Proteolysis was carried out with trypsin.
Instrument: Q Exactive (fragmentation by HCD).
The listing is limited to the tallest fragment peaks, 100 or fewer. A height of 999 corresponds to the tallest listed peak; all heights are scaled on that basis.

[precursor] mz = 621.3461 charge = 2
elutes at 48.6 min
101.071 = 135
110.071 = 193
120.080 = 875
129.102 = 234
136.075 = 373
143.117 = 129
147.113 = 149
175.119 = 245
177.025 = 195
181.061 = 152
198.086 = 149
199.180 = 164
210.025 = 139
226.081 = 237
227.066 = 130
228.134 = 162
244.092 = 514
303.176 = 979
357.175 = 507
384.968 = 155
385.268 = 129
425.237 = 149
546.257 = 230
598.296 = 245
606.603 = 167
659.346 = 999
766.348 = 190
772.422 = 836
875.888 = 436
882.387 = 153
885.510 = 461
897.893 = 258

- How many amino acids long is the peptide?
  It contains 10 residues.

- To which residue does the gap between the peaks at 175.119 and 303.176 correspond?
  A gap of 128.057 fits glutamine (Q), residue mass 128.059.

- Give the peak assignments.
  101.071 → a1
175.119 → y1
226.081 → b2-H2O
227.066 → b2-NH3
244.092 → b2
303.176 → y2
357.175 → b3
546.257 → y4
659.346 → y5
772.422 → y6
885.510 → y7

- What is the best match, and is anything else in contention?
  QDLLLLQDQR
P(correct): 99%

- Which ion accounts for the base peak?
  The peak at m/z 659.346 comes from y5, that is, the last 5 residues (LQDQR), charge 1+.

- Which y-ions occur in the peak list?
  y1, y2, y4, y5, y6 and y7.

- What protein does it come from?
  HAUS augmin-like complex subunit 5 (HAUS5, O94927), residues 520 to 529.

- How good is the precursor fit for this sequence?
  Calculation gives m/z 621.3461, hence an error of +0.1 ppm.